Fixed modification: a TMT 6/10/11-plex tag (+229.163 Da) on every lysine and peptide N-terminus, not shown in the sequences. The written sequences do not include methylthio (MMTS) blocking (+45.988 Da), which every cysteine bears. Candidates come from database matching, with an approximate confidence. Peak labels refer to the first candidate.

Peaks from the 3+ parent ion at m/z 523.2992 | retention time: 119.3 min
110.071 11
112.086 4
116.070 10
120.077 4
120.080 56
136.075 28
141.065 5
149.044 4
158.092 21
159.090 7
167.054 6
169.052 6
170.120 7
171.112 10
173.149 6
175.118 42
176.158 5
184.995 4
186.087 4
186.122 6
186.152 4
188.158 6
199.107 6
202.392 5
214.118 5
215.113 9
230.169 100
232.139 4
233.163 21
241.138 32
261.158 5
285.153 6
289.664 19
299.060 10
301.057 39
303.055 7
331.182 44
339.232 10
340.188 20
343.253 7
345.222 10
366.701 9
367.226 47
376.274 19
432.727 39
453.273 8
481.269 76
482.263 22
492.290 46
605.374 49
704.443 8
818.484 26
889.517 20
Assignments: y1 +R at 175.12; y2 +G at 232.14; y3 +L at 345.22; y4 +F at 492.29; y5 +L at 605.37; y6 +V at 704.44; y7 +N at 818.48; y8 +A at 889.52; b1 +H at 367.23; b2 +N at 481.27; b2^2 at 241.14; b3^2 +P at 289.66; b4^2 +T at 340.19; b6^2 +AN at 432.73; b7^2 +V at 482.26; y1-17 at 158.09; y2-17 at 215.11; b4-18^2 at 331.18; b5-18^2 at 366.70; a1 at 339.23; a2 at 453.27; internal LG at 171.11; internal AN at 186.09; internal NV-28 at 186.12; internal PT at 199.11; internal NV at 214.12; internal LF-28 at 233.16; internal LF at 261.16; internal ANV at 285.15; imm H at 110.07; imm R-17 at 112.09; imm F at 120.08; tag ion at 230.17
First choice: HNPTANVLFLGR
Match probability: 0.99
Modifications: only the fixed ones | Monoisotopic mass: 1566.8834 Da | Precursor error: -4.8 ppm | Backbone bonds with an ion: 11 of 11 | Organism: Rattus norvegicus | Precursor neutral mass: 1566.876 Da | Order not shown by the fragments: none

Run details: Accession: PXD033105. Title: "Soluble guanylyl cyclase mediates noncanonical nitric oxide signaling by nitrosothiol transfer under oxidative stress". The study's record names Mus musculus and Rattus norvegicus. Digested with trypsin. The instrument was Q Exactive HF.